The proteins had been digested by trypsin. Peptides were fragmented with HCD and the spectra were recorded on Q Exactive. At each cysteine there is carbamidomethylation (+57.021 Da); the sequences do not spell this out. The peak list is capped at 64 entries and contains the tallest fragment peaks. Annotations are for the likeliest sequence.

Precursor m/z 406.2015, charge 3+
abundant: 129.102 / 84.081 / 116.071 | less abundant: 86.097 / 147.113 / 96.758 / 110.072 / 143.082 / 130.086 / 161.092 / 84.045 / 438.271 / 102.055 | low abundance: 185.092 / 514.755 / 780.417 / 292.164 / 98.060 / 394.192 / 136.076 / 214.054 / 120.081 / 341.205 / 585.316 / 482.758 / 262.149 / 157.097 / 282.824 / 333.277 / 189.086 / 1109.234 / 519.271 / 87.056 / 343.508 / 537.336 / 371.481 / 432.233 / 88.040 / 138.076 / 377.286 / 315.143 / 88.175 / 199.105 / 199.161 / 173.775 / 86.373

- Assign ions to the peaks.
  y1-H2O at 129.102 | immonium K-NH3 at 84.081 | y1 at 147.113 | y1-NH3 at 130.086 | a2 at 161.092 | immonium E-H2O at 84.045 | y3 at 438.271 | immonium E at 102.055 | y8(2+) at 514.755 | y6 at 780.417 | immonium Y at 136.076 | y8-CH4SO(2+) at 482.758 | b2 at 189.086 | immonium N at 87.056 | y8(3+) at 343.508 | y4 at 537.336

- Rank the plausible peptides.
  * STTM(ox)NEVYKK: near certain